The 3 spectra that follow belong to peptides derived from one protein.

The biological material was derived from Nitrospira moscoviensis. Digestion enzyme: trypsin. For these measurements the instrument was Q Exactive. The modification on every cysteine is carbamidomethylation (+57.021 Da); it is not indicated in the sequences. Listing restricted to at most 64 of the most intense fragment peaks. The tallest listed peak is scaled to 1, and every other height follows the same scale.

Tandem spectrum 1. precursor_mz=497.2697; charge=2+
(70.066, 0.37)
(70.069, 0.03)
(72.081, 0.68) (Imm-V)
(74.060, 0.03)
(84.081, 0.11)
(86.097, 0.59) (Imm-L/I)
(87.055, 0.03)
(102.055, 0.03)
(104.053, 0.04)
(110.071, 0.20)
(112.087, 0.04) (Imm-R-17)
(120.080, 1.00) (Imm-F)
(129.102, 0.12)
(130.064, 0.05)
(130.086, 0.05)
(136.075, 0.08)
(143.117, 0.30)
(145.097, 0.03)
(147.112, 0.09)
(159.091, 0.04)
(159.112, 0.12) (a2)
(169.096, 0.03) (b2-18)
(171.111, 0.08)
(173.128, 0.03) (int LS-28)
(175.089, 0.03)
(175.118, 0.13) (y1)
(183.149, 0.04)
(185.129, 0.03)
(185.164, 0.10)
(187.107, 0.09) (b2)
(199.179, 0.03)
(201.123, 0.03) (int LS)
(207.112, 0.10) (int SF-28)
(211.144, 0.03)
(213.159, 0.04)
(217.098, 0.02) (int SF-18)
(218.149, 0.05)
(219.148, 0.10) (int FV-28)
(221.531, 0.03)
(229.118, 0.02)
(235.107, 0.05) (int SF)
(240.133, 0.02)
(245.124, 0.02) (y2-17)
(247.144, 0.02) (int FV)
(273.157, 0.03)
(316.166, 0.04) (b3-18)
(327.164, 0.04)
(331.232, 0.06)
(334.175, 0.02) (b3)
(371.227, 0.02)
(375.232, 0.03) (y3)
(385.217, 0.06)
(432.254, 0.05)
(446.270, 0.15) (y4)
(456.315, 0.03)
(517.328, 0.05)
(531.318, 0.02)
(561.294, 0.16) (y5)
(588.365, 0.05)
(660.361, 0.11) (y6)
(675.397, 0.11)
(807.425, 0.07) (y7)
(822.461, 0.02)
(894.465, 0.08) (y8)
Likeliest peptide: VSFVDALSR
Confidence: high, 99%
Not ruled out: none found

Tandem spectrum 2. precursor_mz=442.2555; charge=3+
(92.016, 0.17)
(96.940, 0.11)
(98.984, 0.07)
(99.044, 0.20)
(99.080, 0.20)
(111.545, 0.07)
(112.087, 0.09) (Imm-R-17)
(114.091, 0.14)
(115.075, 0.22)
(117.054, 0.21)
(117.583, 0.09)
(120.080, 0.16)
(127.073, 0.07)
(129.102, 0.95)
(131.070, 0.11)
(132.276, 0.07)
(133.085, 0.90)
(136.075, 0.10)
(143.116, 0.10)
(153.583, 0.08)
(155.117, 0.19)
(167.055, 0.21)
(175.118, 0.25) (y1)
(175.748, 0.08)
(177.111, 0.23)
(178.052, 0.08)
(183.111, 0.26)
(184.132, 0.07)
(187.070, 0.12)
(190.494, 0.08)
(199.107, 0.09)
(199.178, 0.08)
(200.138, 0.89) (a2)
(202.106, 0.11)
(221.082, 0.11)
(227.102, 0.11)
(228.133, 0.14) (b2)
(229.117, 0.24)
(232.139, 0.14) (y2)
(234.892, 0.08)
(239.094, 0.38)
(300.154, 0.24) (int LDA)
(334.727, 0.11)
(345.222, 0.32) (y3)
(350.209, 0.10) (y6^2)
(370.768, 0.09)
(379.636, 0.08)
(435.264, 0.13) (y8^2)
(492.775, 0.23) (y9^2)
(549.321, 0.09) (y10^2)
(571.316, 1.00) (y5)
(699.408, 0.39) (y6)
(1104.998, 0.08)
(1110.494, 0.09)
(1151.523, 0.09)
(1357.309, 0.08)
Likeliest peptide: NLLDAVKPEIGR
Confidence: high, 99%
Not ruled out: none found

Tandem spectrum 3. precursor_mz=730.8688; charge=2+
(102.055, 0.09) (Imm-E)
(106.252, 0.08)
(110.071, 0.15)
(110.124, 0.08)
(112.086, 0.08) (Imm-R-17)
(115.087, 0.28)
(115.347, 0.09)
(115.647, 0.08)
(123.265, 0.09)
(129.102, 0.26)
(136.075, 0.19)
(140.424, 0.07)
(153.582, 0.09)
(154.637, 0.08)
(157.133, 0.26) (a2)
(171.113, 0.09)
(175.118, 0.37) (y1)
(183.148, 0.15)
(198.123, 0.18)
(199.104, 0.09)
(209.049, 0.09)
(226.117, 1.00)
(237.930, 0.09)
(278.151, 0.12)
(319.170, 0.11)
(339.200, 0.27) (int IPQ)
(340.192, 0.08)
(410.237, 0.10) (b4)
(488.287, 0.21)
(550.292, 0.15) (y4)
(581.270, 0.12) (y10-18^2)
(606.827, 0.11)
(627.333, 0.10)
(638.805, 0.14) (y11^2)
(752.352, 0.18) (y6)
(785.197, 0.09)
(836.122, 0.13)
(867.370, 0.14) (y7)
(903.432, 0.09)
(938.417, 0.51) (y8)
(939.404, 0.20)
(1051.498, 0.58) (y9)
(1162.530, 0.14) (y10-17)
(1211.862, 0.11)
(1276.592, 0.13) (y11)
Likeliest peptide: AIPQLADSDEVFR
Confidence: high, 99%
Not ruled out: none found

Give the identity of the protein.
3-hydroxymethyl-3-methylglutaryl-CoA lyase, cytoplasmic (Hmgcll, A0A0K2G6L9).

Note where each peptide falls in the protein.
VSFVDALSR (63-71), AIPQLADSDEVFR (87-99), NLLDAVKPEIGR (222-233).

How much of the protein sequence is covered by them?
Of 339 residues, they cover 34 (10%).